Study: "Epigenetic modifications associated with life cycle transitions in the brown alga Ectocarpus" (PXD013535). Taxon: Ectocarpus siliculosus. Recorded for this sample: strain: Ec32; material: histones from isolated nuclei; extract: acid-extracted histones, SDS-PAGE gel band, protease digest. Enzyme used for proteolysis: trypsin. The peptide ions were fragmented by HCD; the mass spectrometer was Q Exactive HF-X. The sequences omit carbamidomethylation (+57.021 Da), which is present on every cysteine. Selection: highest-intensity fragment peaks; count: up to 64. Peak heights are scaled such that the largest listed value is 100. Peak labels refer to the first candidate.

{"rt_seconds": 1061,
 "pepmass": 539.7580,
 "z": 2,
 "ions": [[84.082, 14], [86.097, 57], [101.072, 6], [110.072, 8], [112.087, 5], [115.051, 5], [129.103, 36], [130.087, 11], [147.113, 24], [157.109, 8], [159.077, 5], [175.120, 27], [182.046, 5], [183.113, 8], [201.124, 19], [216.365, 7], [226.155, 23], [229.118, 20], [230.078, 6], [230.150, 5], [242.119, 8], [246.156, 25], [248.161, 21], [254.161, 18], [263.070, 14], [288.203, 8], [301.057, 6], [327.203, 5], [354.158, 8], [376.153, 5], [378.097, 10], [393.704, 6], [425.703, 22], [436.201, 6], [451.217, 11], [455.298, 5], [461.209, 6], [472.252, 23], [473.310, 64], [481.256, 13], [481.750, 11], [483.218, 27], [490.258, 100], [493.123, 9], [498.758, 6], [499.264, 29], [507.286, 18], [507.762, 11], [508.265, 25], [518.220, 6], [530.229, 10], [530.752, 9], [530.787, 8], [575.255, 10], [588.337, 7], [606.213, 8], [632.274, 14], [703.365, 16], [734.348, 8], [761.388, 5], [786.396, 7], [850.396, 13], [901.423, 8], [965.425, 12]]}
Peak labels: {"y1 +K": 147.113, "y2 +T": 248.161, "y4 +PK": 473.310, "y5 +D": 588.337, "y6 +D": 703.365, "y7 +M(ox)": 850.396, "y7^2": 425.703, "y8 +D": 965.425, "y8^2": 483.218, "b2 +LD": 229.118, "b3 +M(ox)": 376.153, "b5 +DD": 606.213, "y1-H2O": 129.103, "y1-NH3": 130.087, "y2-H2O": 230.150, "y4-H2O": 455.298, "y7-CH4SO": 786.396, "y7-CH4SO^2": 393.704, "y8-CH4SO": 901.423, "y8-CH4SO^2": 451.217, "a2": 201.124, "precursor-CH4SO^2": 507.762, "precursor-H2O^2": 530.752, "internal-PKT": 327.203, "internal-DM(ox)D": 378.097, "internal-DM(ox)DD": 493.123, "imm. K-NH3": 84.082, "imm. L/I": 86.097}
Proposed peptide: LDM(ox)DDPKTK (0.99)
Molecular formula: C44H75N11O18S | Theoretical neutral mass: 1077.5012 Da | Intensity explained: 48% | Taxon: Ectocarpus siliculosus | Order not fixed by the main ion series: P6-K7